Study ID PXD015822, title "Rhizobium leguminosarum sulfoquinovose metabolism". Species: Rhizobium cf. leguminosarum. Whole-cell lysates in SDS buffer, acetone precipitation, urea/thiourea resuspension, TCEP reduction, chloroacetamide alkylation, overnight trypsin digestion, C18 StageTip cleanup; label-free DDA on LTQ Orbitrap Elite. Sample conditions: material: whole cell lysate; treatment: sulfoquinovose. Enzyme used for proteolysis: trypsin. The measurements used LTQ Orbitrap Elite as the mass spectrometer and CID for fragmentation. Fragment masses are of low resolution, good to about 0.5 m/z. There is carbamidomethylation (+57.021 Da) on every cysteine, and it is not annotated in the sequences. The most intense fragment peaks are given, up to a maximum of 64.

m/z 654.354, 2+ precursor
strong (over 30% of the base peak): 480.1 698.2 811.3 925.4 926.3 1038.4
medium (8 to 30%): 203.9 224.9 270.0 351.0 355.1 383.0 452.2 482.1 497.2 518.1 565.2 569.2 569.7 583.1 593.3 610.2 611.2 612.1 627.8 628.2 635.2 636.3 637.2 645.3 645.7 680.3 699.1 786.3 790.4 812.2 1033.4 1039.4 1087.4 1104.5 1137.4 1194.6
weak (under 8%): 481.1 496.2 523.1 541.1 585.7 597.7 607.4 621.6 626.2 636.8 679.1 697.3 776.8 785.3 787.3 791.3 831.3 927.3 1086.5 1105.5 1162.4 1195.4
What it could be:
1. IGVLNLSEMFGK | 99%
Modified residues: none | Calculated monoisotopic mass: 1306.6955 Da | Explained intensity: 70% | Order not fixed by the main ion series: G11-K12
Ions assigned: y2 at 203.9; b3 at 270.0; y3 at 351.0; a4 at 355.1; b4 at 383.0; b5-NH3 at 480.1; b5-NH3+i at 481.1; y4 at 482.1; b5 at 497.2; y10²⁺ at 569.2; b6-NH3 at 593.3; y11²⁺ at 597.7; b6 at 610.2; y5 at 611.2; y5+i at 612.1; prec-H2O²⁺ at 645.3; b7-NH3 at 680.3; b7 at 697.3; y6 at 698.2; y6+i at 699.1; y7 at 811.3; y7+i at 812.2; y8 at 925.4; y8+i at 926.3; y9 at 1038.4; y9+i at 1039.4; b10-H2O at 1086.5; b10-NH3 at 1087.4; b10 at 1104.5; b10+i at 1105.5; y10 at 1137.4; y11 at 1194.6